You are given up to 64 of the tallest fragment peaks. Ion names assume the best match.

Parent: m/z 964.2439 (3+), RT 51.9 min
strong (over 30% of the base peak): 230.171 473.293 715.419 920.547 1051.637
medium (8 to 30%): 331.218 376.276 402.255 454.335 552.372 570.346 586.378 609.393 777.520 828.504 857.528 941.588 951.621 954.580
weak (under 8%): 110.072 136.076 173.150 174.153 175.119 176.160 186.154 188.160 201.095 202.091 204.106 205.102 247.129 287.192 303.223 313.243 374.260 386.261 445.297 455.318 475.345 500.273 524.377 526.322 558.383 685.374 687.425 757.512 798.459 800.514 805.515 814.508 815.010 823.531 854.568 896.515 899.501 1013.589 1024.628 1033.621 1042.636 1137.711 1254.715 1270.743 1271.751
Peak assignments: y1 = 376.276, y2 = 475.345, y5 = 857.528, y6 = 954.580, y7 = 1051.637, y7++ = 526.322, b1 = 331.218, b2 = 402.255, b3 = 473.293, b4 = 586.378, b5 = 715.419, b6 = 828.504, b7 = 941.588, b8 = 1042.636, b10 = 1270.743, b11++ = 814.508, b13++ = 920.547, y19-H2O++ = 1271.751, b8-H2O = 1024.628, b9-H2O = 1137.711, a1 = 303.223, a2 = 374.260, a3 = 445.297, a4 = 558.383, a5 = 687.425, a6 = 800.514, int. K(+229.16)P = 455.318, int. DK(+229.16)P = 570.346, int. DK(+229.16)PD = 685.374, cleaved tag = 230.171, b11++ isotope = 815.010
Peptide: (+229.16)-TAAIEIITLDK(+229.16)PDPPK(+100.02)GPVK(+229.16)
Est. probability: 0.80
Other contenders: none

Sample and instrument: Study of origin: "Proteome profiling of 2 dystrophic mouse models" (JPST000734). Sample from Mus musculus. Recorded for this sample: strain: C57BL/6 background; material: tibialis anterior muscle; health: mixed: healthy and Duchenne muscular dystrophy models; time: 80 weeks of age; multiplexed genotypes: wild type, mdx, mdx52 (3 mice each); fraction: IEF fraction 39. The digest was prepared with trypsin. Data were collected with HCD fragmentation on Q Exactive.